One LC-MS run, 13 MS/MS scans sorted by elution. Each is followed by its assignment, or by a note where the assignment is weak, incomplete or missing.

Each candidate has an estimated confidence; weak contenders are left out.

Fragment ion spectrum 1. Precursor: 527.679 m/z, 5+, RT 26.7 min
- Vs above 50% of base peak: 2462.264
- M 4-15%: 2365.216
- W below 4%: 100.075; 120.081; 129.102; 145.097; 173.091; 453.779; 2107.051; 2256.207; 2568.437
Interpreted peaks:
120.081  immonium F
145.097  a(2)+
173.091  b(2)+
2462.264  b(21)+
Possible sequences:
1) ATETEFFRVKVFDTALMSKFIPG (confidence 0.50)
2) KSYHKSKATEGLYQANHKSIDKT (confidence 0.10)
More than one sequence is compatible with the scan.

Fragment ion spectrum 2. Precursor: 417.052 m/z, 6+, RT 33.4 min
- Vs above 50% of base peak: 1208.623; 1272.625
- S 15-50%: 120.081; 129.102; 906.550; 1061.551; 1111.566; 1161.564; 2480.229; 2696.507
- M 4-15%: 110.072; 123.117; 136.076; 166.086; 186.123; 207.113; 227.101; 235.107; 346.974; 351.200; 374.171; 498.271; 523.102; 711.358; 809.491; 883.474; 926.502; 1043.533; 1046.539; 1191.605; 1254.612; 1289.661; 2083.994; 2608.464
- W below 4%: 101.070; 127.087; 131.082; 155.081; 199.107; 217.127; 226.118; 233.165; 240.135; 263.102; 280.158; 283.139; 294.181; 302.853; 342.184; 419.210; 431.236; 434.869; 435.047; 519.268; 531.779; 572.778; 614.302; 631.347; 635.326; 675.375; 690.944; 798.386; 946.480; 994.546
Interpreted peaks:
101.070  immonium Q
110.072  immonium H
120.081  immonium F
127.087  internal PG-CO
136.076  immonium Y
155.081  internal PG
166.086  y(1)+
186.123  internal GK
226.118  b(2)-H2O+
227.101  b(2)-NH3+
235.107  internal DF-CO
263.102  internal DF
283.139  internal PGQ
294.181  y(2)+
351.200  y(3)+
374.171  b(3)-NH3+
498.271  y(4)+
519.268  y(8)-NH3++
635.326  y(5)+
711.358  internal PGQKYH
798.386  y(6)+
883.474  b(7)+
926.502  y(7)+
994.546  b(8)-NH3+
1111.566  y(9)+
1191.605  y(10)-NH3+
1208.623  y(10)+
1272.625  b(10)-NH3+
1289.661  b(10)+
Possible sequences:
1) KDFLKNHKYDPGQKYHFGKF (confidence 0.99)
Explained intensity: 59% | Residues the ladder does not order: K1-H7, K8-D10, G12-Q13

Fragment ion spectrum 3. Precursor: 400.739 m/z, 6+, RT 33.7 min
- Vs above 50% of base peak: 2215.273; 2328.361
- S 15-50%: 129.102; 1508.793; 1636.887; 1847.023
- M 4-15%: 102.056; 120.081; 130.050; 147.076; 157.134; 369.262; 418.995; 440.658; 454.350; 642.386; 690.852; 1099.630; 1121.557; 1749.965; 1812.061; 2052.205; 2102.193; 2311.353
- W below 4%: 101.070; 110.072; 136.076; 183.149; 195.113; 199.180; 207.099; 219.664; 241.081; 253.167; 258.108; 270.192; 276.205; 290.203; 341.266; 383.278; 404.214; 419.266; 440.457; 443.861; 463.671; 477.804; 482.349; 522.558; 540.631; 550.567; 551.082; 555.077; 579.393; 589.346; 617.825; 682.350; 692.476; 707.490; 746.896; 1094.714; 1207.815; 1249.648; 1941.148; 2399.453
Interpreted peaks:
101.070  immonium Q
102.056  immonium E
130.050  y(1)-NH3+
147.076  y(1)+
157.134  a(2)+
258.108  y(2)-H2O+
270.192  internal IR
369.262  internal IRV
383.278  internal LIR
404.214  y(3)+
690.852  y(11)++
1099.630  y(18)-NH3++
1121.557  y(9)+
1249.648  y(10)+
1508.793  y(12)+
1636.887  y(13)+
1749.965  y(14)+
1847.023  y(15)+
2102.193  y(17)+
2215.273  y(18)+
2311.353  y(19)-NH3+
2328.361  y(19)+
Possible sequences:
1) ALIRVPLKKMKSIRETMKEQ (confidence 0.99)
Explained intensity: 69% | Residues the ladder does not order: R4-V5, S12-M17, K18-E19

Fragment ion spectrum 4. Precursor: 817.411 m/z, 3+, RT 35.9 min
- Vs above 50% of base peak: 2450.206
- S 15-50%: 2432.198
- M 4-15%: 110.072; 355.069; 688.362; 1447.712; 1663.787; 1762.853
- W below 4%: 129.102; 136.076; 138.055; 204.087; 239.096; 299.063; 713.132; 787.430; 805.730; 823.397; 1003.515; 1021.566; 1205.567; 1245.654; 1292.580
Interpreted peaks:
110.072  immonium H
136.076  immonium Y
688.362  y(6)+
787.430  y(7)+
823.397  b(15)-H2O++
1021.566  b(9)+
1205.567  y(11)+
1245.654  b(11)+
1447.712  b(13)+
1663.787  b(15)+
1762.853  b(16)+
2450.206  precursor+
Possible sequences:
1) YLRVSTVTTHSSDSEVPSRVTE (confidence 0.90)
Explained intensity: 79% | Residues the ladder does not order: Y1-T9, H10-S11, S12-D13, S14-E15, P17-E22

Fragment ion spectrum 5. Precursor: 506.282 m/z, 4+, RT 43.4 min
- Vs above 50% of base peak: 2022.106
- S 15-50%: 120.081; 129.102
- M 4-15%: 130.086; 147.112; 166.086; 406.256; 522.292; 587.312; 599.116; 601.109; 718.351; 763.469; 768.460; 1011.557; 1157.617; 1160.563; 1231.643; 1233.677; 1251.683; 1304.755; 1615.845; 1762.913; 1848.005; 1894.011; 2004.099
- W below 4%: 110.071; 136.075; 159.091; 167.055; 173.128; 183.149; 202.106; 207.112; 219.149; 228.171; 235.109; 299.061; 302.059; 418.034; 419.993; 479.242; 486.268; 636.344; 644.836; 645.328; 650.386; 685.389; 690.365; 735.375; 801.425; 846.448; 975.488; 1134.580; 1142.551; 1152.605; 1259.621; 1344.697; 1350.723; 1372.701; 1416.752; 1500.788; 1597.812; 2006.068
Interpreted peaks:
120.081  immonium F
129.102  y(1)-H2O+
130.086  y(1)-NH3+
147.112  y(1)+
173.128  a(2)+
479.242  b(8)-H2O++
486.268  b(4)+
522.292  y(4)+
587.312  b(5)+
650.386  y(5)+
718.351  b(6)+
763.469  y(6)+
846.448  b(7)+
975.488  b(8)+
1011.557  precursor++
1142.551  b(10)-H2O+
1160.563  b(10)+
1304.755  y(11)+
1615.845  b(14)+
1762.913  b(15)+
2022.106  precursor+
Possible sequences:
1) SIRETMKEQGVLKDFLK (confidence 0.99)
Explained intensity: 63% | Residues the ladder does not order: S1-E4, Q9-G10

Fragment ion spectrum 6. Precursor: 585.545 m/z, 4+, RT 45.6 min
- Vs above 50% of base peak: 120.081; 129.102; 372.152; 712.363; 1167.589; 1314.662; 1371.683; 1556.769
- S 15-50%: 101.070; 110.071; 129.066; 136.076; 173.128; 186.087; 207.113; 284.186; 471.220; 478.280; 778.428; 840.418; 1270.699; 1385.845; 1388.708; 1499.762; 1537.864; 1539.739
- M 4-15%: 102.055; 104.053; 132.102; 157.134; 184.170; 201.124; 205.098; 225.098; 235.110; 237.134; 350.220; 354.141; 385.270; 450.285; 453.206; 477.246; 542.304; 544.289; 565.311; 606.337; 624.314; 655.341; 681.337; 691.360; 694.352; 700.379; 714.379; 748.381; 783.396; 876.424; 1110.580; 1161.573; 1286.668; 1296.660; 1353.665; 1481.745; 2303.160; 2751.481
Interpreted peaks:
101.070  immonium Q
102.055  immonium E
110.071  immonium H
120.081  immonium F
129.066  internal GA
136.076  immonium Y
186.087  internal GQ
205.098  internal FG
207.113  a(2)+
225.098  internal HS
235.110  b(2)+
237.134  internal VH
350.220  internal LVH
354.141  y(3)-H2O+
372.152  y(3)+
453.206  y(4)-H2O+
471.220  y(4)+
477.246  b(4)+
624.314  b(5)+
655.341  y(6)+
681.337  b(6)+
694.352  y(7)-H2O+
712.363  y(7)+
783.396  y(8)+
840.418  y(9)+
1110.580  b(10)+
1167.589  b(11)+
1286.668  a(12)+
1296.660  b(12)-H2O+
1314.662  b(12)+
1353.665  b(13)-H2O+
1371.683  b(13)+
1481.745  b(14)-H2O+
1499.762  b(14)+
1539.739  b(15)-NH3+
1556.769  b(15)+
Possible sequences:
1) YAKNFGPKGFGFGQGAGALVHSE (confidence 0.99)
Explained intensity: 70% | Residues the ladder does not order: Y1-A2, K3-N4, P7-F10, A18-L19, H21-E23

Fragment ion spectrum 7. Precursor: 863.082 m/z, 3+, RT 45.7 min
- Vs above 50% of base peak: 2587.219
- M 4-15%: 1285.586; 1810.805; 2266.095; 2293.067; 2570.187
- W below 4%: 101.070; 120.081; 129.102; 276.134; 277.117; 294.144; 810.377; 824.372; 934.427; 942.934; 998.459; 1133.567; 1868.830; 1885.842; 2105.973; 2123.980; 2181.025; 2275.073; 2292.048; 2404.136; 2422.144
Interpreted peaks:
101.070  immonium Q
120.081  immonium F
276.134  y(2)-H2O+
277.117  y(2)-NH3+
294.144  y(2)+
810.377  b(8)+
824.372  b(15)++
934.427  b(17)++
998.459  b(18)++
1285.586  b(12)+
1810.805  b(16)+
2105.973  b(19)-H2O+
2123.980  b(19)+
2181.025  b(20)+
2404.136  b(22)-H2O+
2422.144  b(22)+
2587.219  precursor+
Possible sequences:
1) SFTGSRSSFRGDTNFYGKQGIQF (confidence 0.90)
Explained intensity: 81% | Residues the ladder does not order: S1-S8, F9-D12, T13-F15

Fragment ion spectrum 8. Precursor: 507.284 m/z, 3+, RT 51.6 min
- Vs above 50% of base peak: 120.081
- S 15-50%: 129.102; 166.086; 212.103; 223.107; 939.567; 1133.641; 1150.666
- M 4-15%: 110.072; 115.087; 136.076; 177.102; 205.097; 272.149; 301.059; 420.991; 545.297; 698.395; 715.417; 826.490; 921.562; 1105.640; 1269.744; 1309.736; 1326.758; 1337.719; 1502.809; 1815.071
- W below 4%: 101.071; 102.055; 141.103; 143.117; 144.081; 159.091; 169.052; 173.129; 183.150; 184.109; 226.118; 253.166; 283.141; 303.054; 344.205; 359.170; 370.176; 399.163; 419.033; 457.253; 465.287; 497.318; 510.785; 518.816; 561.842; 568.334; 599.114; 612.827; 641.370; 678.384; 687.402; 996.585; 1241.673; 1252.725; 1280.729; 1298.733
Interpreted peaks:
120.081  immonium F
166.086  y(1)+
184.109  internal PN-CO
205.097  y(2)-H2O+
212.103  internal PN
223.107  y(2)+
253.166  b(2)-NH3+
359.170  internal PNF
370.176  y(3)+
497.318  b(4)+
518.816  b(10)++
641.370  b(6)+
698.395  b(7)+
826.490  b(8)+
921.562  b(9)-H2O+
939.567  b(9)+
1133.641  b(11)-NH3+
1150.666  b(11)+
1337.719  b(13)-NH3+
Possible sequences:
1) LRINSGGKLPNFGF (confidence 0.99)
Explained intensity: 59% | Residues the ladder does not order: L1-N4, S5-G6

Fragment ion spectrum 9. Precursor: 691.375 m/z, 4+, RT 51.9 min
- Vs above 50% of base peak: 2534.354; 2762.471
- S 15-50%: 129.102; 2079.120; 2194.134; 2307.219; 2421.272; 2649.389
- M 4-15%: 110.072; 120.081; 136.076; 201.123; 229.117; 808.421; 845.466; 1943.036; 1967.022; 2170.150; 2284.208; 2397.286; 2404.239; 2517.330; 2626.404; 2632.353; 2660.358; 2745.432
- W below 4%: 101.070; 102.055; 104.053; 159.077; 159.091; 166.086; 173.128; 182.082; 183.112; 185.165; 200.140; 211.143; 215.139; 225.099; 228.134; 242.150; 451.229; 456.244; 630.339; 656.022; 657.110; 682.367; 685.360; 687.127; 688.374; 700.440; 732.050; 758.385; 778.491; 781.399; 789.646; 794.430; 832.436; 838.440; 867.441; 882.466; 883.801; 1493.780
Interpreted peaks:
101.070  immonium Q
102.055  immonium E
110.072  immonium H
120.081  immonium F
200.140  internal LN-CO
201.123  a(2)+
211.143  internal LP
228.134  internal LN
229.117  b(2)+
456.244  b(4)+
656.022  y(17)+++
687.127  precursor-NH3++++
732.050  y(19)+++
781.399  y(6)+
838.440  y(7)+
845.466  y(22)+++
867.441  b(8)-NH3+
883.801  y(23)+++
2079.120  y(18)+
2194.134  y(19)+
2307.219  y(20)+
2404.239  y(21)-NH3+
2421.272  y(21)+
2517.330  y(22)-NH3+
2534.354  y(22)+
2632.353  y(23)-NH3+
2649.389  y(23)+
2762.471  precursor+
Possible sequences:
1) LDLNLDLSKFRLPQPSSGRESPRH (confidence 0.90)
Explained intensity: 74% | Residues the ladder does not order: S8-S17, R19-H24

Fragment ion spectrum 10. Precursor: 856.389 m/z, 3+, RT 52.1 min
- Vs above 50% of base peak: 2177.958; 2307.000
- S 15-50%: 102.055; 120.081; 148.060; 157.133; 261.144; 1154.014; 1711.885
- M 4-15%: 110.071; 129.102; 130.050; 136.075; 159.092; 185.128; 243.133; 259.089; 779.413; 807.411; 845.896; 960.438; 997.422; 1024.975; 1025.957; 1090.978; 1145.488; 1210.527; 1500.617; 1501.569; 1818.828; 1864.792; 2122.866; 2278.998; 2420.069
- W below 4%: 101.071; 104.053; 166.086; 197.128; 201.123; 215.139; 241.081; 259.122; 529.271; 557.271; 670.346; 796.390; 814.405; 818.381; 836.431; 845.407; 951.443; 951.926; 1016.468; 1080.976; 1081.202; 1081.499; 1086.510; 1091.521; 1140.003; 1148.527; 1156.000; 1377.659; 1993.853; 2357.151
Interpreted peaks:
101.071  immonium Q
102.055  immonium E
110.071  immonium H
130.050  y(1)-H2O+
148.060  y(1)+
157.133  a(2)+
159.092  immonium W
185.128  b(2)+
241.081  internal EE-H2O
243.133  y(2)-H2O+
259.089  internal EE
261.144  y(2)+
529.271  a(5)+
557.271  b(5)+
670.346  b(6)+
779.413  a(7)+
807.411  b(7)+
845.407  b(15)++
951.443  b(17)-H2O++
951.926  b(17)-NH3++
960.438  b(17)++
997.422  y(17)-NH3++
1016.468  b(18)-NH3++
1024.975  b(18)++
1080.976  b(19)-NH3++
1145.488  b(20)-NH3++
1148.527  b(10)+
1154.014  b(20)++
1818.828  b(16)+
1993.853  y(17)-NH3+
2177.958  b(19)+
2278.998  a(20)+
2307.000  b(20)+
2420.069  b(21)+
Possible sequences:
1) ALEGWLHPEDRGQAEETEEELE (confidence 0.99)
Explained intensity: 74% | Residues the ladder does not order: A1-L2, E3-W5, P8-D10, R11-E15

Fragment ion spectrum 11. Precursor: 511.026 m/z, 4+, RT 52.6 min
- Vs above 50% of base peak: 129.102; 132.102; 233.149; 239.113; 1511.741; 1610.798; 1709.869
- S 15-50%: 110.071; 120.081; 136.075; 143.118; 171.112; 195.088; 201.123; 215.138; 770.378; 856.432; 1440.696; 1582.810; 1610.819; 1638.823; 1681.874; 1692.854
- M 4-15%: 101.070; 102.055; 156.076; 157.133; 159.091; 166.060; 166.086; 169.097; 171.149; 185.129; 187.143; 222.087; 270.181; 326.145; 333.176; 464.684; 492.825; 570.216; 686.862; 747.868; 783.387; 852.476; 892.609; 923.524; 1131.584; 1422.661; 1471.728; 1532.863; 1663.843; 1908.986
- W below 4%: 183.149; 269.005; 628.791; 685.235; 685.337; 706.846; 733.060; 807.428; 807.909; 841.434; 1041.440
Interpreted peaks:
102.055  immonium E
110.071  immonium H
132.102  y(1)+
143.118  internal AV-CO
157.133  internal IA-CO
171.112  internal AV
185.129  internal IA
201.123  internal LS
215.138  y(2)-H2O+
233.149  y(2)+
239.113  b(2)+
270.181  internal AVV
326.145  b(3)+
464.684  b(8)++
570.216  b(5)+
628.791  b(11)++
685.235  b(6)+
685.337  b(12)++
770.378  b(14)++
1041.440  b(9)+
1440.696  b(13)+
1638.823  b(15)+
1681.874  a(16)+
1692.854  b(16)-NH3+
1709.869  b(16)+
Possible sequences:
1) THSEDDKDLSKIAVVAVTI (confidence 0.99)
Explained intensity: 53% | Residues the ladder does not order: T1-H2, E4-D5, K7-D8, S10-K11

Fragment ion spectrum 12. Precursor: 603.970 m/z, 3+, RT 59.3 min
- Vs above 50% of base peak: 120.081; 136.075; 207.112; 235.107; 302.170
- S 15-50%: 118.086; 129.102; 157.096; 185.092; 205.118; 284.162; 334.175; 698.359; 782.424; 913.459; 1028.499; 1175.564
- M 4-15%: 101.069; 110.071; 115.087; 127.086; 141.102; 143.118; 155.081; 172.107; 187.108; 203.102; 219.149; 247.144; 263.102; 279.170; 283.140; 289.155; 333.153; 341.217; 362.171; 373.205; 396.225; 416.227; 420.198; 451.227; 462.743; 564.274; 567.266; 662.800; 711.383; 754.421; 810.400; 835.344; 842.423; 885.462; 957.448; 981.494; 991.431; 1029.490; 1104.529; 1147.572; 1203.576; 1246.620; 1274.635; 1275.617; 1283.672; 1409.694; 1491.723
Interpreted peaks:
118.086  y(1)+
120.081  immonium F
129.102  internal VG-CO
136.075  immonium Y
157.096  internal VG
185.092  internal PS
187.108  y(2)-H2O+
205.118  y(2)+
207.112  a(2)+
219.149  internal VF-CO
235.107  b(2)+
247.144  internal VF
263.102  internal FD
284.162  y(3)-H2O+
302.170  y(3)+
334.175  b(3)+
341.217  internal VGLA
362.171  internal VFD
373.205  y(4)+
662.800  b(12)++
Possible sequences:
1) YAVFDMGNNRVGLAPSV (confidence 0.90)
Explained intensity: 62% | Residues the ladder does not order: Y1-A2, F4-G12

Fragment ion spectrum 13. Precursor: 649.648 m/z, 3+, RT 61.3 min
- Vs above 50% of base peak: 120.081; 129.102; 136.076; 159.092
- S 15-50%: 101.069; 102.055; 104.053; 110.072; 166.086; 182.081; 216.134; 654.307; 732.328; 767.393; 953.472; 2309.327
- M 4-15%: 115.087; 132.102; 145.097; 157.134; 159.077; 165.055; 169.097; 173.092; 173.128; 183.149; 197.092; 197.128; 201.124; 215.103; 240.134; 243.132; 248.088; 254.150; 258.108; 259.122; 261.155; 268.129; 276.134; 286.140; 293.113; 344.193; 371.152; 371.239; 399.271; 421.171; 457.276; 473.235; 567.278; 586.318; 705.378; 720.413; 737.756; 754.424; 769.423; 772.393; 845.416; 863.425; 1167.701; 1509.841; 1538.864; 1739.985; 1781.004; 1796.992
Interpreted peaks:
102.055  immonium E
104.053  immonium M
120.081  immonium F
136.076  immonium Y
159.077  b(2)+
159.092  immonium W
173.128  internal SL-CO
182.081  y(1)+
201.124  internal SL
216.134  internal SK
254.150  b(3)-H2O+
258.108  internal QE
276.134  internal FQ
293.113  y(2)-H2O+
344.193  internal SKQ
421.171  y(3)-H2O+
457.276  internal ISKQ
473.235  internal SKQE
567.278  y(4)+
654.307  y(5)+
767.393  y(6)+
845.416  b(8)-H2O+
863.425  b(8)+
953.472  y(7)+
Possible sequences:
1) ASLSTFQQMWISKQEY (confidence 0.90)
Explained intensity: 52% | Residues the ladder does not order: A1-S2, L3-Q8, K13-E15

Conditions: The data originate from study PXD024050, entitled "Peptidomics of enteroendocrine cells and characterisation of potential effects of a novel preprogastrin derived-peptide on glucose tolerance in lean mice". Biological source: Mus musculus. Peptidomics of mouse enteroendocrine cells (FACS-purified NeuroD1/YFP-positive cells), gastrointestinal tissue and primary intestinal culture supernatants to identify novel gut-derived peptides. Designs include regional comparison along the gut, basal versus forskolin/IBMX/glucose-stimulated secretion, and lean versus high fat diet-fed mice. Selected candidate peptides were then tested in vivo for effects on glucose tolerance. A protease was not used on the sample before the peptides were measured. The experiment used Q Exactive as its mass spectrometer.